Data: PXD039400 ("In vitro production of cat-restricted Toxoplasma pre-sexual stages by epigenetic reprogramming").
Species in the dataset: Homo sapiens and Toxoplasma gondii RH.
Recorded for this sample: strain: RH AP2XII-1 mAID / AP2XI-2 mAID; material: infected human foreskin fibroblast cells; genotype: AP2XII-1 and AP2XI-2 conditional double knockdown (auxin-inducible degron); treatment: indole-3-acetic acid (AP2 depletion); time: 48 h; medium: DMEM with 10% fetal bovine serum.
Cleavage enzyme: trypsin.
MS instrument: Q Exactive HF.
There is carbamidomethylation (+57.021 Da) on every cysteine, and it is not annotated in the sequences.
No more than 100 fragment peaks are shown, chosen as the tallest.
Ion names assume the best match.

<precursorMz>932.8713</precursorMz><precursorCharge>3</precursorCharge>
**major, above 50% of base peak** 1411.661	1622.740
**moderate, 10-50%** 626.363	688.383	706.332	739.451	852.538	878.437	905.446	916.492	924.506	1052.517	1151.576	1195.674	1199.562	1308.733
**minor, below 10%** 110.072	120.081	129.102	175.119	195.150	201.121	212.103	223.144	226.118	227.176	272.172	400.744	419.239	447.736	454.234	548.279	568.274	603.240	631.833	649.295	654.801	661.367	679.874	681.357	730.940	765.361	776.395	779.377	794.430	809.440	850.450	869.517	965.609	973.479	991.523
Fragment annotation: y1 +R at 175.12; y2 +P at 272.17; y6 at 626.36; y7 +I at 739.45; y8 +L at 852.54; y9 +I at 965.61; y11 +DD at 1195.67; y12 +L at 1308.73; b5 at 568.27; b6 +L at 681.36; b7 +K at 809.44; b11++ at 631.83; b12++ +L at 688.38; b16++ at 916.49; b12-NH3++ at 679.87; b15-NH3++ at 850.45; int(PENI) at 454.23; imm. H at 110.07
Interpretation: LTHTDLKPENILLLDDILIPVSAPR
Certainty: confident, 99%
Elemental formula: C127H214N32O38
Calculated monoisotopic mass: 2795.5797 Da
Intensity explained: 36%
Protein: CMGC kinase, Lammer family (BN1205_065160, V4ZJD6)
Protein positions: 1456-1480
Observed mass: 2795.592 Da